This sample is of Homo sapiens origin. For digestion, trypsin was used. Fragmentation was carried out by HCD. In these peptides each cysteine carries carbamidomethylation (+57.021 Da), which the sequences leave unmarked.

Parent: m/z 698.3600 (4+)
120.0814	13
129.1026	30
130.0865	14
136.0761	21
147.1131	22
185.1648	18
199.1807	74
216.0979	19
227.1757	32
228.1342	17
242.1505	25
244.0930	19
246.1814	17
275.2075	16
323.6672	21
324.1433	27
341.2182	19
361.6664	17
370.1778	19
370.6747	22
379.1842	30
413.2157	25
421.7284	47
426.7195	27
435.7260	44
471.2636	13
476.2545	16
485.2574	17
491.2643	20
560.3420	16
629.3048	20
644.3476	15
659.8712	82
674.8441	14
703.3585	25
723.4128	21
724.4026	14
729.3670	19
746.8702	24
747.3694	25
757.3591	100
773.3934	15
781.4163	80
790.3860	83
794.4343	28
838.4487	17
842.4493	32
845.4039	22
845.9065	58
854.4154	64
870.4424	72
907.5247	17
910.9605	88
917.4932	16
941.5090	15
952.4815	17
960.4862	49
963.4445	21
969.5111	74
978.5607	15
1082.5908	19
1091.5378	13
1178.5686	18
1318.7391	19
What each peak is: {"y1": 147.1131, "y2": 246.1814, "y4": 491.2643, "y8": 963.4445, "y9": 1091.5378, "y10": 1178.5686, "y12 2+": 674.8441, "y13 2+": 703.3585, "y14 2+": 746.8702, "y15 2+": 790.3860, "y16 2+": 854.4154, "y17 2+": 910.9605, "y18 2+": 960.4862, "b3": 216.0979, "b6": 629.3048, "b7": 757.3591, "b7 2+": 379.1842, "b8": 870.4424, "b8 2+": 435.7260, "b9": 969.5111, "b9 2+": 485.2574, "b10": 1082.5908, "y1-H2O": 129.1026, "y1-NH3": 130.0865, "y16-H2O 2+": 845.4039, "y16-NH3 2+": 845.9065, "b7-H2O 2+": 370.1778, "b8-H2O 2+": 426.7195, "b9-NH3": 952.4815, "b9-H2O 2+": 476.2545, "a7": 729.3670, "a8": 842.4493, "internal-GGL": 228.1342, "internal-QI": 242.1505, "internal-EN": 244.0930, "internal-QIV": 341.2182, "y14 2+ isotope": 747.3694}
Assignment: GTGREQQIVIQSSGGLSKDDIENMVK as its M+1 isotope
Confidence: 0.90
Formula: C115H197N35O43S
Intensity explained: 63%
Protein match: Stress-70 protein, mitochondrial (HSPA9, P38646)
Residues: 538-563
Order not shown by the fragments: G1-G3, R4-Q6, G15-L16, D19-E22, N23-M24